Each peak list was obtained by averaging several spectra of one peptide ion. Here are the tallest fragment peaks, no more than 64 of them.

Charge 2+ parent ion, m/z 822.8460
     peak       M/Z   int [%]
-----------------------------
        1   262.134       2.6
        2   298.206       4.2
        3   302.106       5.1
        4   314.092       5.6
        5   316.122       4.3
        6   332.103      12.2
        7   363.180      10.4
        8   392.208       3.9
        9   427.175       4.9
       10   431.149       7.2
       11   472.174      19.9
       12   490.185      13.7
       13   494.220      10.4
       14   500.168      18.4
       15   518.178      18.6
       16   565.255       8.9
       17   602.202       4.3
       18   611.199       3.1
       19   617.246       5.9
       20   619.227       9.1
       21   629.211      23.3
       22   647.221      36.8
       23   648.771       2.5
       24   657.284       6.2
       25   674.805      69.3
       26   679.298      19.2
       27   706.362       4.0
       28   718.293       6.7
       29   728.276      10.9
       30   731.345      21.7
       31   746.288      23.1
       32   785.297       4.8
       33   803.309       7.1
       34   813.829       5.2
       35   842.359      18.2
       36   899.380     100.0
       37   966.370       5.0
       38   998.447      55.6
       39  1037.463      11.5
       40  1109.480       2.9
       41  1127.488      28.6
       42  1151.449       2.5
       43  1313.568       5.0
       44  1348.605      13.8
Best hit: ESDWEVGYNAMTDK [0.99]
Molecular formula: C70H101N17O27S | Monoisotopic mass: 1643.6774 Da | Intensity explained: 75% | Bonds covered: 10 of 13 | Order taken from the database: E1-D3, D13-K14
Ion assignments:
262.134 → y2
363.180 → y3
494.220 → y4
565.255 → y5
679.298 → y6
842.359 → y7
899.380 → y8
998.447 → y9
1127.488 → y10
1313.568 → y11
657.284 → y11++
332.103 → b3
518.178 → b4
647.221 → b5
746.288 → b6
803.309 → b7
966.370 → b8
1151.449 → b10
1109.480 → y10-H2O
648.771 → y11-NH3++
314.092 → b3-H2O
500.168 → b4-H2O
629.211 → b5-H2O
728.276 → b6-H2O
785.297 → b7-H2O
490.185 → a4
619.227 → a5
718.293 → a6
813.829 → precursor-H2O++
302.106 → DW internal
316.122 → WE internal
431.149 → DWE internal

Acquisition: The sample originates from Zea mays. Fragmentation was carried out by CID.